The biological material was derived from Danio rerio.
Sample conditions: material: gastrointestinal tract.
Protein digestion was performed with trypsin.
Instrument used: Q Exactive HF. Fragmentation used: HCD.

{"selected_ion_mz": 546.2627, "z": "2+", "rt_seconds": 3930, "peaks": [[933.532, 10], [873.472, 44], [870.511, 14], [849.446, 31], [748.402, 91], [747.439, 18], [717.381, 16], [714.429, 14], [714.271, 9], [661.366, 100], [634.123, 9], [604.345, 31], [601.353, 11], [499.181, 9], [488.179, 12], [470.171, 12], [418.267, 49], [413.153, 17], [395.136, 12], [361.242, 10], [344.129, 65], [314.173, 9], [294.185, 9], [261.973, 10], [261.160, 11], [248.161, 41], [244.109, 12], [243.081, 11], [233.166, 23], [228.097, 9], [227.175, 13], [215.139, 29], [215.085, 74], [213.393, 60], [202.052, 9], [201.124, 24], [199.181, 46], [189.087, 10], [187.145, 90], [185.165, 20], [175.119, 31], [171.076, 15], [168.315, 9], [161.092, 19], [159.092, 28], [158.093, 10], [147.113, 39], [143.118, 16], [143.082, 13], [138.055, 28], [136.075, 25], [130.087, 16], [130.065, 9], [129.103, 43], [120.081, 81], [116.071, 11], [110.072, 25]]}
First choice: C(+39.99)VTSGWGLTK - moderate
Ion assignments:
147.11  y1
248.16  y2
361.24  y3
418.27  y4
604.35  y5
661.37  y6
748.40  y7
849.45  y8
243.08  b2
344.13  b3
488.18  b5
129.10  y1-H2O
130.09  y1-NH3
413.15  b4-H2O
470.17  b5-H2O
215.09  a2
161.09  int TS-CO
171.08  int TS-H2O
187.15  int LT-CO
189.09  int TS
201.12  int VT
215.14  int LT
244.11  int GW
159.09  imm W